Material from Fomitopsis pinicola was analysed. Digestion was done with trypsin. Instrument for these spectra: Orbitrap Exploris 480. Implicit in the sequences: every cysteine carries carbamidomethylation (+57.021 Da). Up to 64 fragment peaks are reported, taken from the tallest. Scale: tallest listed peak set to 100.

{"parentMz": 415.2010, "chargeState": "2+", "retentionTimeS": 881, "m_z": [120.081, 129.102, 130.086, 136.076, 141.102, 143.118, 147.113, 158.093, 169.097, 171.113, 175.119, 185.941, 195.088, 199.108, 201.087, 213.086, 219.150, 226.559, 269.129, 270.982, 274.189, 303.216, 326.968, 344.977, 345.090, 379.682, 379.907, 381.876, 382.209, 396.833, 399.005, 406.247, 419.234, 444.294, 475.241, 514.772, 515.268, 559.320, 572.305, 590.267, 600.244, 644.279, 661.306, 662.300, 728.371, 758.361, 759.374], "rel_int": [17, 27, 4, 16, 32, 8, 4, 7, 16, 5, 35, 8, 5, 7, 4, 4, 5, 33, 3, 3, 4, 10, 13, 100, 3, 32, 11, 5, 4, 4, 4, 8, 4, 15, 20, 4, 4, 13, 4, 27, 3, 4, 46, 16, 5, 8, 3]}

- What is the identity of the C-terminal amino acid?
  R (arginine).

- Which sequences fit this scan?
  APEGNWR
ID confidence: highly likely, 85%
Lower-ranked matches: anything else (less likely, 15%)

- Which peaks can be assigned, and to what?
  175.119 (y(1)), 475.241 (y(3)), 661.306 (y(5)), 758.361 (y(6)), 379.682 (y(6) 2+), 169.097 (b(2)), 158.093 (y(1)-NH3), 644.279 (y(5)-NH3), 141.102 (a(2))

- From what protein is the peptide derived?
  Mitochondrial K+-H+ exchange-related-domain-containing protein (DAEQUDRAFT_775583, A0A165L6H2, Daedalea quercina), residues 69 to 75 (shared; other genes: 2).

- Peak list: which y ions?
  y1, y3, y5 and y6.